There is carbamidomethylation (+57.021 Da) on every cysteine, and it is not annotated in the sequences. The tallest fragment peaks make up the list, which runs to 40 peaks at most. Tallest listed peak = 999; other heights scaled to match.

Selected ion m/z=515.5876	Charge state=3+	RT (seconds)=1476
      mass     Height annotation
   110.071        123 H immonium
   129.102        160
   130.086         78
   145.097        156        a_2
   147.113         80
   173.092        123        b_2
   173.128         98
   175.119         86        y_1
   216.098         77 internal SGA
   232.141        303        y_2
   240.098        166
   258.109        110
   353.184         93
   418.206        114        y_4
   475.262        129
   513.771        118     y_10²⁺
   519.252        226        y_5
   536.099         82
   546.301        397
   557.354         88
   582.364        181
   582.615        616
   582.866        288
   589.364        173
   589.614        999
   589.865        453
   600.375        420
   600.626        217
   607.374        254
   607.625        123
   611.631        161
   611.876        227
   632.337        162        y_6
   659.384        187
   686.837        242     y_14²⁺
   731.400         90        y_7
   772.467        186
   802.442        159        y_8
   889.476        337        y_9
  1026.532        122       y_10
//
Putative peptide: ATSGAMHSAVLTADGR
How sure: very high
Modifications: none; Elemental formula: C62H105N21O23S; Monoisotopic mass: 1543.7413 Da; Bond coverage: 10 of 15; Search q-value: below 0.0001; From protein: Regulator of chromosome condensation RCC1 (TGME49_213900, A0A125YSM6); Location: 390-405; Neutral mass: 1543.741 Da
Probably co-isolated: EQLIAATQR, charge 2, m/z 515.29; its peaks: b_2 (258.11); y_4 (475.26); y_5 (546.30); y_6 (659.38); y_7 (772.47)

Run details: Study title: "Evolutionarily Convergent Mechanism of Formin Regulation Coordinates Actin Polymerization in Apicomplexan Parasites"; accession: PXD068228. Taxonomy: Toxoplasma gondii ME49. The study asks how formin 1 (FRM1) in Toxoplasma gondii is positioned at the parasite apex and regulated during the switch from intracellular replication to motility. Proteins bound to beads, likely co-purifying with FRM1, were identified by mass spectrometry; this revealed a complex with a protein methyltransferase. Conditions of this sample: strain: ME49; extract: in-gel tryptic digest. Protein cleavage by trypsin. The instrument in this experiment was Orbitrap Eclipse.